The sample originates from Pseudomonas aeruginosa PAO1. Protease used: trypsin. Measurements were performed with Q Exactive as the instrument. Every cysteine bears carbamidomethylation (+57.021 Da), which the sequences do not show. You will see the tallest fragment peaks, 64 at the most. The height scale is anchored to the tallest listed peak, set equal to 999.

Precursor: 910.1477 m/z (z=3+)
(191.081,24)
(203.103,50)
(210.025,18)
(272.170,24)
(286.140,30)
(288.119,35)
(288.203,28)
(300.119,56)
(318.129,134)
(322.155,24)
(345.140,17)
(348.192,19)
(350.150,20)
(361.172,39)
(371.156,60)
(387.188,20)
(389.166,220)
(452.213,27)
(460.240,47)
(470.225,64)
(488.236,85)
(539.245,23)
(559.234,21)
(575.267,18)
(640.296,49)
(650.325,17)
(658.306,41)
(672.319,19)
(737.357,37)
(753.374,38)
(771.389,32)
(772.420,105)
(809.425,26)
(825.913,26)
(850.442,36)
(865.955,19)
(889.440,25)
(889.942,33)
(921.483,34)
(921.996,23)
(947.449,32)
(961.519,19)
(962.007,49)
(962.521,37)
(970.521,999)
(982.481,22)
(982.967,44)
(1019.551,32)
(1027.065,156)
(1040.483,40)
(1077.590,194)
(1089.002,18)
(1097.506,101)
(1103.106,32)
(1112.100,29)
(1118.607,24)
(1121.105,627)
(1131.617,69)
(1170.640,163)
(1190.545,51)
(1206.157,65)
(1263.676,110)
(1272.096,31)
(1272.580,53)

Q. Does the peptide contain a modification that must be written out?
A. No reportable modification.

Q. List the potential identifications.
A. TTDAVSTIPLADRQQPLALSFAQER
Conf.: secure, 99%

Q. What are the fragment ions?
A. y5 = 650.325, y6 +S = 737.357, y7 +L = 850.442, y8 +A = 921.483, y10 +PL = 1131.617, y13^2 +RQQ = 772.420, y16^2 +LAD = 921.996, y17^2 +P = 970.521, y18^2 +I = 1027.065, y19^2 +T = 1077.590, y20^2 +S = 1121.105, y21^2 +V = 1170.640, y22^2 +A = 1206.157, y23^2 +D = 1263.676, b2 +TT = 203.103, b3 +D = 318.129, b4 +A = 389.166, b5 +V = 488.236, b6 +S = 575.267, y17-18^2 = 961.519, y17-17^2 = 962.007, y20-18^2 = 1112.100, b3-18 = 300.119, b4-18 = 371.156, b5-18 = 470.225, b7-18 = 658.306, b8-18 = 771.389, a4 = 361.172, a5 = 460.240, int(DAV) = 286.140, int(TDA) = 288.119, int(LSF) = 348.192, int(TDAV) = 387.188